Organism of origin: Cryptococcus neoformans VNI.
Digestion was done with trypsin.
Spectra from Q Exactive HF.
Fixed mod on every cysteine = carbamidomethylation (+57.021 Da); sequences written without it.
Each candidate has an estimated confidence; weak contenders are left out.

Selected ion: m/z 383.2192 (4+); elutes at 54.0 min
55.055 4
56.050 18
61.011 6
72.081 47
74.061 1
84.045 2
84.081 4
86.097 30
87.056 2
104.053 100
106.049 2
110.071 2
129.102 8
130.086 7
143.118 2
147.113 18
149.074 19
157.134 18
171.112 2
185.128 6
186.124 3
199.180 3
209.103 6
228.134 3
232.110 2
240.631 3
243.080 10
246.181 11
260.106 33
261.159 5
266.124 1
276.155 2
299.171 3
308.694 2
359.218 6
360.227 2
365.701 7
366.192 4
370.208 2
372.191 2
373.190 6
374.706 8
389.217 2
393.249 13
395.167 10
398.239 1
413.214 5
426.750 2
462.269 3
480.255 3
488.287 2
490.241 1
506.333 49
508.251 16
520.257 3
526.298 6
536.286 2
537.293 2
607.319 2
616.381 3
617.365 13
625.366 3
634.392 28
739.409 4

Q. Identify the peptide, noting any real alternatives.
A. AHGEIVALNVIHEK, fairly confident, 90%

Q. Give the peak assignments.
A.
72.081: immonium V
86.097: immonium L/I
147.113: y1
508.251: b5
395.167: b4
129.102: y1-18
130.086: y1-17
209.103: b2
526.298: y4
413.214: y3
739.409: y6
84.081: immonium K-17
625.366: y5
480.255: a5
462.269: y8^2+
299.171: internal-ALN
110.071: immonium H
426.750: y7^2+
87.056: immonium N
84.045: immonium E-18
370.208: y6^2+
276.155: y2
607.319: b6
490.241: b5-18
74.061: y1^2+
266.124: b3
398.239: internal-VALN

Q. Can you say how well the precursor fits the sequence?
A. The error is +7.5 ppm, given a calculated m/z of 383.2163.

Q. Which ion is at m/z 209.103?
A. The ion at m/z 209.103 is b2, corresponding to the first 2 residues (AH), charge 1+.

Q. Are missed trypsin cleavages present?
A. No.